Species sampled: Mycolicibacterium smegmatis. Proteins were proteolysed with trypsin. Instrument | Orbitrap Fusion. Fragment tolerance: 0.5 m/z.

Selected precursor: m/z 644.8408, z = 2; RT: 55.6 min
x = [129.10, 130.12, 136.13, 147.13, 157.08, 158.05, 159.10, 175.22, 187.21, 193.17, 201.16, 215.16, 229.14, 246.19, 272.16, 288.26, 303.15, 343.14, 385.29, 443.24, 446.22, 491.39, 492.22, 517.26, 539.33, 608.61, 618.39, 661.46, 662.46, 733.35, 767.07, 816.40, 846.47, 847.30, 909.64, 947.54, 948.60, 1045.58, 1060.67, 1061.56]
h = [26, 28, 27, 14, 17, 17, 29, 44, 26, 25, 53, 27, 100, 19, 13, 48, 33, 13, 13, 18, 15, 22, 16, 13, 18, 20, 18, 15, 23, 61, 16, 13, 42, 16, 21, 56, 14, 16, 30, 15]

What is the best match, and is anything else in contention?
VEITLSENDIR (99%)

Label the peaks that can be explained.
229.14  b2
733.35  y6
947.54  y8
201.16  a2
288.26  y2
175.22  y1
846.47  y7
1060.67  y9
443.24  b4
158.05  y1-NH3
157.08  y1-H2O
847.30  y7 13C
1061.56  y9 13C
948.60  y8 13C
517.26  y4
385.29  y3-H2O

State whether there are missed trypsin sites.
None were missed.

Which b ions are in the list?
b2 and b4.

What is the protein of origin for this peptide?
L-serine dehydratase (sdaA, I7FM83), residues 103 to 113.

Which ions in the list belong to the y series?
y1, y2, y4, y6, y7, y8 and y9.